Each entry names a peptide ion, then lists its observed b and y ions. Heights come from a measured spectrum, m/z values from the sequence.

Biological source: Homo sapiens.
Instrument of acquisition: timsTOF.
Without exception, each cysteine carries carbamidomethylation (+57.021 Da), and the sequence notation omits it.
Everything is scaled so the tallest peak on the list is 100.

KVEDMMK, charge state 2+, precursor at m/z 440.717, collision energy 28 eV
228.171, 11 = b2+;
278.153, 25 = y2+;
357.213, 2 = b3+;
409.194, 45 = y3+;
472.240, 32 = b4+;
524.221, 37 = y4+;
603.281, 25 = b5+;
653.263, 94 = y5+;
734.321, 21 = b6+;
752.332, 100 = y6+

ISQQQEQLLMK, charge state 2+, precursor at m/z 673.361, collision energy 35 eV
278.153, 69 = y2+;
329.182, 80 = b3+;
391.237, 64 = y3+;
504.321, 76 = y4+;
632.380, 65 = y5+;
761.423, 100 = y6+;
842.400, 74 = b7+;
889.481, 63 = y7+;
955.484, 10 = b8+;
1017.540, 60 = y8+;
1145.598, 58 = y9+;
1199.609, 23 = b10+;
1232.630, 80 = y10+

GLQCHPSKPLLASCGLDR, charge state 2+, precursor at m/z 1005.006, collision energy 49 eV
299.171, 95 = b3+;
459.202, 41 = b4+;
596.261, 51 = b5+;
707.314, 87 = y6+;
778.351, 63 = y7+;
780.346, 23 = b7+;
891.435, 43 = y8+;
908.441, 37 = b8+;
1004.519, 47 = y9+;
1005.493, 100 = b9+;
1101.572, 82 = y10+;
1118.578, 52 = b10+;
1231.662, 48 = b11+;
1413.752, 11 = y13+

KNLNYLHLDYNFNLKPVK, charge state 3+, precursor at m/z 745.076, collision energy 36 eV
343.234, 46 = y3+;
442.243, 75 = b7++;
470.272, 41 = b4+;
471.329, 35 = y4+;
556.298, 53 = b9++;
561.819, 70 = y9++;
584.413, 44 = y5+;
633.336, 52 = b5+;
637.830, 27 = b10++;
694.852, 56 = b11++;
698.456, 54 = y6+;
744.404, 42 = y12++;
746.420, 58 = b6+;
800.946, 54 = y13++;
825.407, 44 = b13++;
845.524, 80 = y7+;
881.949, 46 = b14++;
882.478, 63 = y14++;
883.478, 39 = b7+;
939.499, 100 = y15++;
945.997, 74 = b15++;
959.567, 35 = y8+;
996.041, 35 = y16++;
996.562, 37 = b8+;
1044.057, 50 = b17++;
1053.062, 46 = y17++;
1111.589, 24 = b9+;
1122.631, 45 = y9+;
1237.658, 27 = y10+

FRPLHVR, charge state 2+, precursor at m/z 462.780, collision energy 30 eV
304.177, 4 = b2+;
411.246, 19 = y3+;
514.314, 39 = b4+;
524.330, 26 = y4+;
621.383, 100 = y5+;
651.373, 42 = b5+;
750.441, 12 = b6+

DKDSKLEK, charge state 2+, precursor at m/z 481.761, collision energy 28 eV
389.239, 59 = y3+;
517.334, 73 = y4+;
574.283, 100 = b5+;
604.366, 89 = y5+;
687.367, 64 = b6+;
719.393, 64 = y6+;
816.410, 77 = b7+

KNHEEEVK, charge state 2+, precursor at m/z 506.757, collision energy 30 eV
380.204, 49 = b3+;
504.266, 49 = y4+;
633.309, 100 = y5+;
638.289, 34 = b5+;
767.332, 39 = b6+;
770.368, 36 = y6+;
884.411, 24 = y7+

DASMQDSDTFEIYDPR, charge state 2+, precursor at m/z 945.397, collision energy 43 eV
272.172, 100 = y2+;
274.103, 58 = b3+;
387.199, 8 = y3+;
405.144, 26 = b4+;
533.202, 40 = b5+;
550.262, 58 = y4+;
648.229, 42 = b6+;
663.346, 79 = y5+;
735.261, 43 = b7+;
792.389, 26 = y6+;
850.288, 35 = b8+;
939.457, 18 = y7+;
951.336, 31 = b9+;
1040.505, 18 = y8+;
1098.404, 28 = b10+;
1155.532, 35 = y9+;
1227.447, 7 = b11+;
1242.564, 37 = y10+;
1340.531, 34 = b12+;
1357.591, 28 = y11+

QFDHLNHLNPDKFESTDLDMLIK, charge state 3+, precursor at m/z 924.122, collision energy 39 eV
373.281, 39 = y3+;
391.161, 49 = b3+;
504.321, 30 = y4+;
560.270, 69 = b9++;
641.304, 54 = b5+;
666.310, 62 = b11++;
720.376, 80 = y12++;
730.357, 49 = b12++;
732.432, 40 = y6+;
803.892, 63 = b13++;
826.416, 45 = y14++;
847.459, 41 = y7+;
868.413, 100 = b14++;
883.438, 49 = y15++;
948.507, 63 = y8+;
1005.490, 8 = b8+;
1035.539, 25 = y9+;
1065.530, 70 = y18++;
1119.533, 46 = b9+;
1134.022, 52 = b19++;
1248.115, 44 = y21++;
1311.650, 28 = y11+